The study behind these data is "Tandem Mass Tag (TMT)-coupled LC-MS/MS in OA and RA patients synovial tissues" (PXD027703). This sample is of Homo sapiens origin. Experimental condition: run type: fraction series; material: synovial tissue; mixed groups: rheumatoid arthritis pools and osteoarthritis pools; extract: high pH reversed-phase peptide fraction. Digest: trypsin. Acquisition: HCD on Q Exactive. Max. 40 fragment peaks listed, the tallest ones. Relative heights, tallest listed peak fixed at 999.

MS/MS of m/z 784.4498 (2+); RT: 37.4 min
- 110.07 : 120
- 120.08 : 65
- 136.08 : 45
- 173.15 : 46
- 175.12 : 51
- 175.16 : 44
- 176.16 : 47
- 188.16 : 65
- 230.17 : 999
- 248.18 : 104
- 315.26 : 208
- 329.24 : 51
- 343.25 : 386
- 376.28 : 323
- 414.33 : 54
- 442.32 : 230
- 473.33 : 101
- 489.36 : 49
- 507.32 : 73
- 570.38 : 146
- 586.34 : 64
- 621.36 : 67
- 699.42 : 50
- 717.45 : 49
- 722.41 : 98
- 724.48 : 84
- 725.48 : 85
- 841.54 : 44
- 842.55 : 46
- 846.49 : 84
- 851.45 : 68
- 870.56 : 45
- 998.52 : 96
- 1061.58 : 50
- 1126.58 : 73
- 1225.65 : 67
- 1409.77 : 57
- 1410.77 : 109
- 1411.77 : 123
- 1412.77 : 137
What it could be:
#1 [+229.1629]-LVQFETNMK[+229.1629]: almost certain, 99%
PTMs: a TMT 6/10/11-plex tag on the N-terminus and a TMT 6/10/11-plex tag on K9 | Chemical formula: C65[13C]8H120N14[15N]2O19S | Monoisotopic mass: 1566.8845 Da | Mass error: +0.3 ppm | Matched intensity: 67% | From protein: Mitochondrial amidoxime reducing component 2 (MTARC2, Q969Z3) | Residues: 179-187 | Protein's organism: Homo sapiens | Neutral mass: 1566.885 Da
Matched peaks: {"120.08": "immonium F", "230.17": "whole tag", "315.26": "a1", "343.25": "b1", "376.28": "y1", "414.33": "a2", "442.32": "b2", "507.32": "y2", "570.38": "b3", "621.36": "y3", "717.45": "b4", "722.41": "y4", "846.49": "b5", "851.45": "y5", "998.52": "y6", "1061.58": "b7", "1126.58": "y7", "1225.65": "y8"}